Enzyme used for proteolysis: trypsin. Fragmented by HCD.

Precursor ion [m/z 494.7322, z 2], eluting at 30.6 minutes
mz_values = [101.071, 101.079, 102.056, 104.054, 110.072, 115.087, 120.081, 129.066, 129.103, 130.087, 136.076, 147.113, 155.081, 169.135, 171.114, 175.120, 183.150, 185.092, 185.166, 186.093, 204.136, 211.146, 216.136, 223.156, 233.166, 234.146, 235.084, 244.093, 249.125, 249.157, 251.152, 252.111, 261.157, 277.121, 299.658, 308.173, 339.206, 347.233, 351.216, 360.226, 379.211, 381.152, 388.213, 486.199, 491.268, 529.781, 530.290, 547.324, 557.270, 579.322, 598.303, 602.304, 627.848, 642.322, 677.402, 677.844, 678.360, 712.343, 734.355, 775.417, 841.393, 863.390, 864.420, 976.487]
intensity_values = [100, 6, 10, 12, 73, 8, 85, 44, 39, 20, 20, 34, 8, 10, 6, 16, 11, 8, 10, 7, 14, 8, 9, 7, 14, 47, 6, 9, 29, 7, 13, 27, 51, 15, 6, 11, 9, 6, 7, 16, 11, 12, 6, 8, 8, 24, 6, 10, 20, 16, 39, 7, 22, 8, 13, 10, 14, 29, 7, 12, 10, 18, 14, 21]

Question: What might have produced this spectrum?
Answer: FENPYYR
Posterior probability: 90%

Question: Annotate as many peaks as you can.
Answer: [(120.08, "imm F"), (598.30, "y(4)"), (712.34, "y(5)"), (249.13, "a(2)"), (136.08, "imm Y"), (175.12, "y(1)"), (277.12, "b(2)"), (841.39, "y(6)"), (102.06, "imm E"), (299.66, "y(4)++")]
Looks chimeric with: GAAGIHLEDQMVGGK (3+, m/z 494.92): b(2) 129.07, y(1) 147.11, y(2) 204.14, y(3) 261.16, y(4) 360.23, y(5) 491.27, y(7) 734.36, y(9) 976.49